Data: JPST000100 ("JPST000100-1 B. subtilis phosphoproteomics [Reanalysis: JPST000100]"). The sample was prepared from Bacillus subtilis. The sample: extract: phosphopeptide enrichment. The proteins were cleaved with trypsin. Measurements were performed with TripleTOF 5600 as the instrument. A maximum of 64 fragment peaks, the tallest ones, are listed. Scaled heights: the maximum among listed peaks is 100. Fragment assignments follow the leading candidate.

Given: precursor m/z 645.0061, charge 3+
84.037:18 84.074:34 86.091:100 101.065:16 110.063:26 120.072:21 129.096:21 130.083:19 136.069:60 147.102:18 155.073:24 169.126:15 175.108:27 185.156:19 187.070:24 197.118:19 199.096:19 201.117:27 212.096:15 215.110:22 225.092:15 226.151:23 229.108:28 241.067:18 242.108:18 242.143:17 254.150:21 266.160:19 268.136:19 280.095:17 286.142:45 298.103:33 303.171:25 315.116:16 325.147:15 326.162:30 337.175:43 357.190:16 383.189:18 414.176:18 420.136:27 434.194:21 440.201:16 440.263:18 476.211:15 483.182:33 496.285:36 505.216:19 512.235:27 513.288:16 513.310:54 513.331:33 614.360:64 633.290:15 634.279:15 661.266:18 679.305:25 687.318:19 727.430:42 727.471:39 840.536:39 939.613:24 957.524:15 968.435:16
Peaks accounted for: 280.095: b3-H2O, 298.103: b3, 483.182: b5, 496.285: y4-NH3, 513.310: y4, 614.360: y5, 679.305: b7, 840.536: y7
ID: (-17.03)-QADQGPVEGEVILTPIQR
Chance of being right: 90%
Other contenders: none found
Theoretical neutral mass: 1931.9953 Da | Precursor error: +0.6 ppm | Explained intensity: 18% | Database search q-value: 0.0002